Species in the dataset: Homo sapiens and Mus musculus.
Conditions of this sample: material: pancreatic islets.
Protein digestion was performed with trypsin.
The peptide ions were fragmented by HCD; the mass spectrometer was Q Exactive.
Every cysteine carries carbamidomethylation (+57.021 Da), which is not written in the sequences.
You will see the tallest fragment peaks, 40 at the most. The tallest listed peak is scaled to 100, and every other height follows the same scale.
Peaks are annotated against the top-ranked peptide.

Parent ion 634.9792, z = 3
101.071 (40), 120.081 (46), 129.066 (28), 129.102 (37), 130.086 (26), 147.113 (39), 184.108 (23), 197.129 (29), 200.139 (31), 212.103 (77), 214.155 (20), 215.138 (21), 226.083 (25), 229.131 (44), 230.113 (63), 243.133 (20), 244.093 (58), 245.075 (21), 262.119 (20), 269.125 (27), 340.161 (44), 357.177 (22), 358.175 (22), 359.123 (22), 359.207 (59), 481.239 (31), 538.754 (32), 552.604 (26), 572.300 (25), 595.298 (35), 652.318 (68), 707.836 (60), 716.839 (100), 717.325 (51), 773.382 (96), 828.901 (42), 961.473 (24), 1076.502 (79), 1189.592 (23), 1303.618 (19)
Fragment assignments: a2 at 101.071; Imm-F at 120.081; b2 at 129.066; y1-H2O at 129.102; y1-NH3 at 130.086; y1 at 147.113; b3-H2O at 212.103; internal IE-CO at 215.138; internal EN-H2O at 226.083; b3 at 230.113; internal IE at 243.133; internal EN at 244.093; internal DE at 245.075; b4-H2O at 340.161; internal IEN at 357.177; b4 at 358.175; y6 2+ at 359.207; y8 2+ at 481.239; y9 2+ at 538.754; y10 2+ at 595.298; y11 2+ at 652.318; y12-H2O 2+ at 707.836; y12 2+ at 716.839; y13 2+ at 773.382; y14-NH3 2+ at 828.901; y8 at 961.473; y9 at 1076.502; y10 at 1189.592; y11 at 1303.618
Candidates, best first:
  AGTQIENIDEDFRD[Dehydrated]GLK [75%]
  AGTQIENIDED[Dehydrated]FRDGLK [10%]
The site of the modification is ambiguous.
Precursor neutral mass: 1901.916 Da